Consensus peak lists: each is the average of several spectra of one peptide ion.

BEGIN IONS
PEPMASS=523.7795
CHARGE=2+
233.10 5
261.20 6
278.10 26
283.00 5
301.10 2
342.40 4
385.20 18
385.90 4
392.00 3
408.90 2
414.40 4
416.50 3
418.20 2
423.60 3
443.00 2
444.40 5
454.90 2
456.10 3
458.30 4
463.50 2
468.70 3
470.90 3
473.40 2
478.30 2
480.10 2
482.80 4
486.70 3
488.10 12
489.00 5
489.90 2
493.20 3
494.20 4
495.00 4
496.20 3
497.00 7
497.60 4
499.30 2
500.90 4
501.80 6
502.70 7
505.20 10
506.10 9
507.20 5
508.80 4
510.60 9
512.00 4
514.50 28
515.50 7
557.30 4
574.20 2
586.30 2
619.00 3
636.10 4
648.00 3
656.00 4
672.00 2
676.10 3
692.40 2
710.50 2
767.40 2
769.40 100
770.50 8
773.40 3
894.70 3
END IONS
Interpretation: YNPDLPVTK, 0.95
PTMs: none
Elemental formula: C48H75N11O15
Theoretical neutral mass: 1045.5444 Da
Bond coverage: 3 of 8
Order not shown by the fragments: Y1-N2, P3-D4, P6-K9
Annotation: 261.20 -> b(2)-NH3+, 278.10 -> b(2)+, 385.20 -> y(7)++, 444.40 -> y(4)+, 514.50 -> p-H2O++, 557.30 -> y(5)+, 586.30 -> b(5)-NH3+, 769.40 -> y(7)+, 770.50 -> y(7)+ isotope

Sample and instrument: This one is from Schizosaccharomyces pombe. MS/MS fragmentation: CID. Expect fragment mass errors of up to 0.5 m/z.